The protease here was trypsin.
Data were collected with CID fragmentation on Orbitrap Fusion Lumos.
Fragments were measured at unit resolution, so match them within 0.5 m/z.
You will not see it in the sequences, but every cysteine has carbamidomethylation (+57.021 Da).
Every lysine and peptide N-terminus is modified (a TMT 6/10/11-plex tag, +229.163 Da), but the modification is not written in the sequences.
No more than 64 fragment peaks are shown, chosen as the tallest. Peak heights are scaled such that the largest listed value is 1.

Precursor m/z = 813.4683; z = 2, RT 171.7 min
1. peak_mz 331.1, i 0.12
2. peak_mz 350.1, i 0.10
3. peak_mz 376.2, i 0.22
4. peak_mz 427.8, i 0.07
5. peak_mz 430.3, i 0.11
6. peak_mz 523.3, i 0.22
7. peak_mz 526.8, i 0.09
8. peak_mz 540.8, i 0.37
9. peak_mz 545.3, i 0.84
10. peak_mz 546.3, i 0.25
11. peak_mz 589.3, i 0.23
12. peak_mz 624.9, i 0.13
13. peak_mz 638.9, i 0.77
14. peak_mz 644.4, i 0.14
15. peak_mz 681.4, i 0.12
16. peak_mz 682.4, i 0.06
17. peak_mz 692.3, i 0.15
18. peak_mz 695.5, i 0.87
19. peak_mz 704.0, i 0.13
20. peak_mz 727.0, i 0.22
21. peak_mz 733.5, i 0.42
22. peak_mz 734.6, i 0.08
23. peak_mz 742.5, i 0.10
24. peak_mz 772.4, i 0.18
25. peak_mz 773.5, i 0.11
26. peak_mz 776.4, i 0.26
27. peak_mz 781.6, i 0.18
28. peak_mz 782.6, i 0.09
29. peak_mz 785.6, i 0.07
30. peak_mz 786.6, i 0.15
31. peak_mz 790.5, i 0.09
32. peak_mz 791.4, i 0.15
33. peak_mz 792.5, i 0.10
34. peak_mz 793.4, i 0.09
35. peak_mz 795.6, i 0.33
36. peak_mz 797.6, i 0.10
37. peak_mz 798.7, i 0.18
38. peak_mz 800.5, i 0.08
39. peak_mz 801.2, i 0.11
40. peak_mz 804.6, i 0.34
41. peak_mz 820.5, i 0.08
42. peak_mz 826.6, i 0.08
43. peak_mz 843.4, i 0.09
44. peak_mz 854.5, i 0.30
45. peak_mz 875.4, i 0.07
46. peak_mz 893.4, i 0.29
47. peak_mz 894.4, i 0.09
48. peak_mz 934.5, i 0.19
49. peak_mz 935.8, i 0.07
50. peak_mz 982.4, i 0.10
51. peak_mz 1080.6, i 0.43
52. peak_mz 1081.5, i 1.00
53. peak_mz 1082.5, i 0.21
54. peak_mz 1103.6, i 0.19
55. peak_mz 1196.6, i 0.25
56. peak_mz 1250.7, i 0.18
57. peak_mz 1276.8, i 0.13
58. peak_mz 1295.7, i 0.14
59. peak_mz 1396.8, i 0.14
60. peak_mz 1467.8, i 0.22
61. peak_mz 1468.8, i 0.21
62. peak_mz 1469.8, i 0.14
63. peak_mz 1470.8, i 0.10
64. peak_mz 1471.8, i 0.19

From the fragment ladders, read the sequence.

Precursor m/z = 813.4683, charge = 2+, neutral mass = 1624.922 Da.

In the y series, reading runs from the C-terminus and begins at water plus a proton (19.018):
y1 376.2: +357.2 = K(+229.16)
y2 523.3: +147.1 = F
y4 733.5: +210.2 = a gap, perhaps L/I + P
y5 820.5: +87.0 = S
y6 934.5: +114.0 = N
y7 1081.5: +147.0 = F
y8 1196.6: +115.1 = D
y9 1295.7: +99.1 = V
From the final y ion to the full peptide (MH+): 330.2 = T with the terminal +229.16

b series, read from the N-terminus, beginning at a proton (1.007):
b1 331.1: +330.1 = T with the terminal +229.16
b2 430.3: +99.2 = V
b3 545.3: +115.0 = D
b4 692.3: +147.0 = F
b6 893.4: +201.1 = a gap, perhaps N + S
b8 1103.6: +210.2 = a gap, perhaps L/I + P
b9 1250.7: +147.1 = F
Step from the last b ion to MH+ less water: 357.2 = K(+229.16)

Putting the steps together: TVDFNS<210.2>FK. This is not a full sequence.

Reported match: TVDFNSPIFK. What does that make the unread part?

- PI: calculated 210.137, observed 210.2
Whole peptide: calculated 1624.923 Da, measured 1624.922.

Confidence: very strong
Peak assignments:
* 1081.5 = y7
* 545.3 = b3
* 733.5 = y4
* 804.6 = prec-H2O^2
* 893.4 = b6
* 546.3 = b3+i
* 1196.6 = y8
* 376.2 = y1
* 523.3 = y2
* 1082.5 = y7+i
* 1103.6 = b8
* 934.5 = y6
* 1250.7 = b9
* 692.3 = b4
* 1295.7 = y9
* 331.1 = b1
* 430.3 = b2
* 894.4 = b6+i
* 734.6 = y4+i
* 820.5 = y5
* 875.4 = b6-H2O